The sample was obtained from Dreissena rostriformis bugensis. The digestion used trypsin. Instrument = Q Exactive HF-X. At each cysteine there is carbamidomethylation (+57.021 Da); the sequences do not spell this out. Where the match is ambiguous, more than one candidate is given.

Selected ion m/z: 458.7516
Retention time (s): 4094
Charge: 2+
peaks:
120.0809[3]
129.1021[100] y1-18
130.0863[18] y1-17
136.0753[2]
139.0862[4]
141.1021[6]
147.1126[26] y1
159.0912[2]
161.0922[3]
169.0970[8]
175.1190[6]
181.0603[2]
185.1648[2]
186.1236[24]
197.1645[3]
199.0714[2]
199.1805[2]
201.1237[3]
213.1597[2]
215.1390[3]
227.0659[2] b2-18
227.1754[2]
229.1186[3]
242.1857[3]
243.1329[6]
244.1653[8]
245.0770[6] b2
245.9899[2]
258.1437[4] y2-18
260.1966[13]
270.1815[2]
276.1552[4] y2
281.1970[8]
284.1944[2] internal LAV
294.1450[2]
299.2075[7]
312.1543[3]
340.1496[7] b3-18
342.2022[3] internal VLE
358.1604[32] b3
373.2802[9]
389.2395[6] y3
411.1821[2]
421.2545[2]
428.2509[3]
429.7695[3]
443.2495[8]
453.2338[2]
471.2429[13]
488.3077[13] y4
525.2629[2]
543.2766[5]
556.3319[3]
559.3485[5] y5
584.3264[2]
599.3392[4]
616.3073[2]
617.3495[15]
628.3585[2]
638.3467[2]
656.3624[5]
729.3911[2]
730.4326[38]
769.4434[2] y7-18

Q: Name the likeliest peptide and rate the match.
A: EDLAVLEK [secure, 99%]

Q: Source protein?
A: Tubulin alpha chain (DPMN_057971, A0A9D4HCW2, Dreissena polymorpha), residues 424 to 431; number of other genes with the same peptide: 1.

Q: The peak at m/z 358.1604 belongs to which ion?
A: At m/z 358.1604: b3, corresponding to the first 3 residues (EDL), charge 1+.

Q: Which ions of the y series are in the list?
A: y1, y2, y3, y4 and y5.

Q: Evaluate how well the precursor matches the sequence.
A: The calculated m/z comes out at 458.7529, for an error of -2.9 ppm.